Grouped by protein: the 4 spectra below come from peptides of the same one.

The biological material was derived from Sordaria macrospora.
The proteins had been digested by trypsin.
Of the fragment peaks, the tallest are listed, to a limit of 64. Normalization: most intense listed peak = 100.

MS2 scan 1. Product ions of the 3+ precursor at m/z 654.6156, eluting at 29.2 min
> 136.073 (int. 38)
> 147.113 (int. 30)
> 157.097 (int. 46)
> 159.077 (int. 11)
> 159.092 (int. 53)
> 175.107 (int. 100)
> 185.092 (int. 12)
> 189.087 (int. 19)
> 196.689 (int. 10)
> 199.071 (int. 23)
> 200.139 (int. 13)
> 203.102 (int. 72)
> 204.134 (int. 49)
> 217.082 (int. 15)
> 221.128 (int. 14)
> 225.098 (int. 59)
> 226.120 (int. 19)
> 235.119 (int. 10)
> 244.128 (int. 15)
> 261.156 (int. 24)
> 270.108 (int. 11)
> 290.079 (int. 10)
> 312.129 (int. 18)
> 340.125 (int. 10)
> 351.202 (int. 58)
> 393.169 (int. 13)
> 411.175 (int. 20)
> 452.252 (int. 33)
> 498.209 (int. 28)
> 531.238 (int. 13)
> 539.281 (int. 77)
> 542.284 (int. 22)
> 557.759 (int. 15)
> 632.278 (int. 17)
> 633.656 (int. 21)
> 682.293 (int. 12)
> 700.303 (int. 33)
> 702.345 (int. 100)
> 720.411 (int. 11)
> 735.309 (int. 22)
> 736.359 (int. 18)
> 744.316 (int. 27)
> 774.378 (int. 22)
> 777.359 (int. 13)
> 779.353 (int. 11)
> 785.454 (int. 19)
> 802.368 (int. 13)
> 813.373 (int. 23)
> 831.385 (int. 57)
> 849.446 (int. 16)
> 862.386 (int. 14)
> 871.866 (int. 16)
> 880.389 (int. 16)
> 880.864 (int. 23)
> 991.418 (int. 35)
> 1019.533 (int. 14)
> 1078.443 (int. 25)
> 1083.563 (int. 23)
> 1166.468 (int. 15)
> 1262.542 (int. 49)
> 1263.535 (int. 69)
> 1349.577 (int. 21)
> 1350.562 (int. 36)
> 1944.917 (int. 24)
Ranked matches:
  TTWSHSPSSC(+57.02)EYSTFGK (confidence 0.99)
Peaks accounted for:
- y1, 147.113
- W immonium, 159.092
- a2, 175.107
- b2-18, 185.092
- int ST, 189.087
- b2, 203.102
- y2, 204.134
- int SH, 225.098
- int C(+57.02)E, 290.079
- int SHS, 312.129
- y3, 351.202
- int WSH-18, 393.169
- int WSH, 411.175
- y4, 452.252
- int WSHS, 498.209
- y5, 539.281
- b6-18, 682.293
- b6, 700.303
- y6, 702.345
- y13-17^2+, 735.309
- b7-18, 779.353
- y7-18, 813.373
- y7, 831.385
- y15-17^2+, 871.866
- y8, 991.418
- y9, 1078.443
- y11, 1262.542
- y11 isotope, 1263.535
- y12, 1349.577

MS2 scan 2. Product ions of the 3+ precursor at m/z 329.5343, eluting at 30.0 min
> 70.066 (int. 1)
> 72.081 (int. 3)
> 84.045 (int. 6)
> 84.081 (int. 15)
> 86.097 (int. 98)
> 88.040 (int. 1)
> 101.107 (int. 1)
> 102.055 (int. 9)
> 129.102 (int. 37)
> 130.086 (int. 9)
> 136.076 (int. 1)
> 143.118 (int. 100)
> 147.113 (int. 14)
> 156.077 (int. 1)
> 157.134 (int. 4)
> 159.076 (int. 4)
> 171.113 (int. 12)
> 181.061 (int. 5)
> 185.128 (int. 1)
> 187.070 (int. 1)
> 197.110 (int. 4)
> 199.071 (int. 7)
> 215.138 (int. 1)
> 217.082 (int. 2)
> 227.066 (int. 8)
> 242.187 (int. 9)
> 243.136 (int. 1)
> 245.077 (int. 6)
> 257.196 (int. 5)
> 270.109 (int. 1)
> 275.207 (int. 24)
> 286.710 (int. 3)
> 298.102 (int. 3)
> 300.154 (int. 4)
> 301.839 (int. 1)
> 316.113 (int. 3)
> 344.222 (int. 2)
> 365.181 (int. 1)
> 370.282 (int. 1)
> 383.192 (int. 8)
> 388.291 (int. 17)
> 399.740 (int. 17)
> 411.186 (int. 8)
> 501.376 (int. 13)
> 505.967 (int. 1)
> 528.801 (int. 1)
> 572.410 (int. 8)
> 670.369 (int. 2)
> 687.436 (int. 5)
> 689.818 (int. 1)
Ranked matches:
  GLEDALIKK (confidence 0.99)
Peaks accounted for:
- E-18 immonium, 84.045
- K-17 immonium, 84.081
- L/I immonium, 86.097
- D immonium, 88.040
- K immonium, 101.107
- E immonium, 102.055
- y1-18, 129.102
- y1-17, 130.086
- a2, 143.118
- y1, 147.113
- int AL-28, 157.134
- int DA-28, 159.076
- b2, 171.113
- int AL, 185.128
- int DA, 187.070
- int LE-28, 215.138
- int ED-28, 217.082
- int ED-18, 227.066
- int IK, 242.187
- int LE, 243.136
- int ED, 245.077
- y2-18, 257.196
- y2, 275.207
- y5^2+, 286.710
- int EDA-18, 298.102
- b3, 300.154
- int EDA, 316.113
- y6^2+, 344.222
- y3-18, 370.282
- y3, 388.291
- y7-18^2+, 399.740
- y4, 501.376
- y5, 572.410
- y6, 687.436

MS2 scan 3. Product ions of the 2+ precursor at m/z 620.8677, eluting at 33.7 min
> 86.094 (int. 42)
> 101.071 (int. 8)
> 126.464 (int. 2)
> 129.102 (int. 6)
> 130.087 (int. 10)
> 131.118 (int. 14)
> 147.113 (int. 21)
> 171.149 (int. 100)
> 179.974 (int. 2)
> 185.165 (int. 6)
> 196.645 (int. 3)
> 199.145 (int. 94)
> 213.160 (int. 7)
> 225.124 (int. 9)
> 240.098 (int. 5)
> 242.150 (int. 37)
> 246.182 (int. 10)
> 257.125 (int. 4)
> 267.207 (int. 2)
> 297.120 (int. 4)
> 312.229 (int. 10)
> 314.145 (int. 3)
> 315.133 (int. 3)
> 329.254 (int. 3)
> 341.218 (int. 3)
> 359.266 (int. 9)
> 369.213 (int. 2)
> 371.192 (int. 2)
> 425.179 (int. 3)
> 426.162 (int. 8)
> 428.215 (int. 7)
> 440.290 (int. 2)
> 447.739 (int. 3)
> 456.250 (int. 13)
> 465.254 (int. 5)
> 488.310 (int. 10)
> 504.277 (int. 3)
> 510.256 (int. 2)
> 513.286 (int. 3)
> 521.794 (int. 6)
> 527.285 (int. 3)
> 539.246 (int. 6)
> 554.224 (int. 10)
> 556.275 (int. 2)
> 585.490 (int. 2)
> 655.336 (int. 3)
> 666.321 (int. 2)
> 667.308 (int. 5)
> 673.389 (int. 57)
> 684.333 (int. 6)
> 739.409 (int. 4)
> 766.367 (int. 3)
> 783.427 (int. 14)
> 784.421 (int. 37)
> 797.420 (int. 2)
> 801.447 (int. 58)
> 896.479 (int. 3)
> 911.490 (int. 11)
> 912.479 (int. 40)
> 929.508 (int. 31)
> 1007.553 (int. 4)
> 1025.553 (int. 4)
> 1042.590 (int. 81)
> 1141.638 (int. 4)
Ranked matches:
  VVLQQGQELVK (confidence 0.99)
Peaks accounted for:
- Q immonium, 101.071
- y1-18, 129.102
- y1-17, 130.087
- y1, 147.113
- a2, 171.149
- int VL-28, 185.165
- b2, 199.145
- int VL, 213.160
- int LQ, 242.150
- y2, 246.182
- int QQ, 257.125
- b3, 312.229
- int QQG, 314.145
- int VLQ, 341.218
- y3, 359.266
- int QEL, 371.192
- int GQEL, 428.215
- b4, 440.290
- y8-18^2+, 456.250
- y8^2+, 465.254
- y4, 488.310
- y9-17^2+, 513.286
- y9^2+, 521.794
- y6, 673.389
- y7-17, 784.421
- y7, 801.447
- y8-18, 911.490
- y8-17, 912.479
- y8, 929.508
- y9, 1042.590

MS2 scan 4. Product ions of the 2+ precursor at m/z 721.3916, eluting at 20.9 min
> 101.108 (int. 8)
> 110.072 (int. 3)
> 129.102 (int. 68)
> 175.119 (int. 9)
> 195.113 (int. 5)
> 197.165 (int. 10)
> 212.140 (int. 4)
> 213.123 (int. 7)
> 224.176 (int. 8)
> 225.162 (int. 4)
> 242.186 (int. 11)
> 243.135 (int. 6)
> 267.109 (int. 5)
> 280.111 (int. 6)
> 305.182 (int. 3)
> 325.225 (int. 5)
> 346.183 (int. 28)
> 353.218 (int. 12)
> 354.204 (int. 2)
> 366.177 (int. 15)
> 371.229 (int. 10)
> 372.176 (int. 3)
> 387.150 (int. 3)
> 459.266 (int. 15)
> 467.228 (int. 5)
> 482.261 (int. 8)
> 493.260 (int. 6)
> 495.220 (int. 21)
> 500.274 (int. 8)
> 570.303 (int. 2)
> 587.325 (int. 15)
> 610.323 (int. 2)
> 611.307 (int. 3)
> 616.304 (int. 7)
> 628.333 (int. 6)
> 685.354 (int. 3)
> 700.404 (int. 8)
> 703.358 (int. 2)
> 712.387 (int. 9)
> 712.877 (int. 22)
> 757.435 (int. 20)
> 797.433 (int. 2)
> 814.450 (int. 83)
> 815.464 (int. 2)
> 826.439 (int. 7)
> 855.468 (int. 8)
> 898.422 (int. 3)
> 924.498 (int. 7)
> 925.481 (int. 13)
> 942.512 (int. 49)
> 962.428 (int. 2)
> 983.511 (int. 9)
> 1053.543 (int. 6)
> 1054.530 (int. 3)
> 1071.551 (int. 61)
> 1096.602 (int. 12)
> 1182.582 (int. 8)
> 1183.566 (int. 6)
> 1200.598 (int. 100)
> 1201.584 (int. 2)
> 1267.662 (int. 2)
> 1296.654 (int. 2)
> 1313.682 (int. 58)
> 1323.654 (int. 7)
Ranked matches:
  KLEEQGGLQIGNR (confidence 0.99)
Peaks accounted for:
- a1, 101.108
- y1, 175.119
- b2-18, 224.176
- b2-17, 225.162
- b2, 242.186
- int LE, 243.135
- y3, 346.183
- b3-18, 353.218
- b3-17, 354.204
- b3, 371.229
- int LEE, 372.176
- int EEQ, 387.150
- y4, 459.266
- b4-18, 482.261
- b4, 500.274
- y5-17, 570.303
- y5, 587.325
- b5-18, 610.323
- b5-17, 611.307
- b5, 628.333
- b6, 685.354
- y6, 700.404
- prec-18^2+, 712.387
- prec-17^2+, 712.877
- y7, 757.435
- y8-17, 797.433
- y8, 814.450
- b8, 855.468
- y9-17, 925.481
- y9, 942.512
- b9, 983.511
- y10-18, 1053.543
- y10-17, 1054.530
- y10, 1071.551
- b10, 1096.602
- y11-18, 1182.582
- y11-17, 1183.566
- y11, 1200.598
- b12, 1267.662
- y12-17, 1296.654
- y12, 1313.682

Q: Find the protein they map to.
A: MYND-type domain-containing protein (SMACR_05877, A0A8S8ZI91).

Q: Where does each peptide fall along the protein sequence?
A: KLEEQGGLQIGNR (118-130), VVLQQGQELVK (185-195), TTWSHSPSSCEYSTFGK (587-603), GLEDALIKK (672-680).

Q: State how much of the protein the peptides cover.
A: 7% (50 of 752 residues).